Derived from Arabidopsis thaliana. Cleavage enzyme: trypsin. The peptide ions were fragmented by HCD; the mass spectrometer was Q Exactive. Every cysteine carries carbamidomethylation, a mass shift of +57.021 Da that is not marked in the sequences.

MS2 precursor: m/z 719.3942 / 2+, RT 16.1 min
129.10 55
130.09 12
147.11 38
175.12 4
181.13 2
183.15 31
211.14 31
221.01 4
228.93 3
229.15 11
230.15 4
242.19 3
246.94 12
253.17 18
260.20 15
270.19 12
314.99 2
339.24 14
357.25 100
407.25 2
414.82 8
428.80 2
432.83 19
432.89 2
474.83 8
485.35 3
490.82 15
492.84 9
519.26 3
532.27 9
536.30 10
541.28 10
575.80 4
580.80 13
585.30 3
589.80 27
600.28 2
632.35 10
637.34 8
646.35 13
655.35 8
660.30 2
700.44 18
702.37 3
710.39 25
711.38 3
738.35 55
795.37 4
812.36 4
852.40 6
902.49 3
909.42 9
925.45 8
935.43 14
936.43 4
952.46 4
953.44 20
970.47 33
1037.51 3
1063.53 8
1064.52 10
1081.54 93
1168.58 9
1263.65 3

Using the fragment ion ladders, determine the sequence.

The precursor's neutral mass is 1436.774 Da, given m/z 719.3942 and charge 2+.

For the y series, read from the C-terminus and start from water plus a proton (19.018):
y1 147.11: +128.09 = K
y2 260.20: +113.09 = L/I
y3 357.25: +97.05 = P
y4 485.35: +128.10 = K
y? 700.44: +215.09 = a mass that would fit N + T, or Q + S
y? 902.49: +202.05 = a mass that would fit D + S
y? 1168.58: +266.09 = a mass that would fit E + H
Step from the last y ion to MH+: 269.20 = a mass that would fit L/I + R

In the b series, reading runs from the N-terminus and begins at a proton (1.007):
b2 270.19: +269.18 = a mass that would fit L/I + R
b3 407.25: +137.06 = H
b4 536.30: +129.05 = E
b6 738.35: +202.05 = a mass that would fit D + S
b7 795.37: +57.02 = G
b8 852.40: +57.03 = G
b9 953.44: +101.04 = T
b10 1081.54: +128.10 = K
Remainder from the last b ion to MH+ minus water: 338.23 = a stretch of undetermined residues

Together the steps give {269.18}HE{202.05}GGTKPLK, with each open stretch written as its mass. L stands for leucine or isoleucine, which have the same mass.

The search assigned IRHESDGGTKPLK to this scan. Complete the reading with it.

IR accounts for the 269.18 gap (calc. 269.185).
SD accounts for the 202.05 gap (calc. 202.059).
Its calculated mass is 1436.774 Da, and the precursor gives 1436.774.

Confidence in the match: almost certain, 99%
Fragment matches: y_1-H2O+ at 129.10 | y_1-NH3+ at 130.09 | y_1+ at 147.11 | int PL-CO at 183.15 | int PL at 211.14 | int TK at 230.15 | y_2-H2O+ at 242.19 | b_2-NH3+ at 253.17 | y_2+ at 260.20 | b_2+ at 270.19 | y_3-H2O+ at 339.24 | y_3+ at 357.25 | b_3+ at 407.25 | y_4+ at 485.35 | b_4-NH3+ at 519.26 | b_10-H2O++ at 532.27 | b_4+ at 536.30 | b_10++ at 541.28 | y_11-H2O++ at 575.80 | b_11-H2O++ at 580.80 | b_11++ at 589.80 | b_12-H2O++ at 637.34 | b_12++ at 646.35 | y_7+ at 700.44 | prec-H2O++ at 710.39 | b_6+ at 738.35 | b_7+ at 795.37 | b_8+ at 852.40 | y_9+ at 902.49 | a_9+ at 925.45 | b_9-H2O+ at 935.43 | b_9-NH3+ at 936.43 | b_9+ at 953.44 | b_10-H2O+ at 1063.53 | b_10-NH3+ at 1064.52 | b_10+ at 1081.54 | y_11+ at 1168.58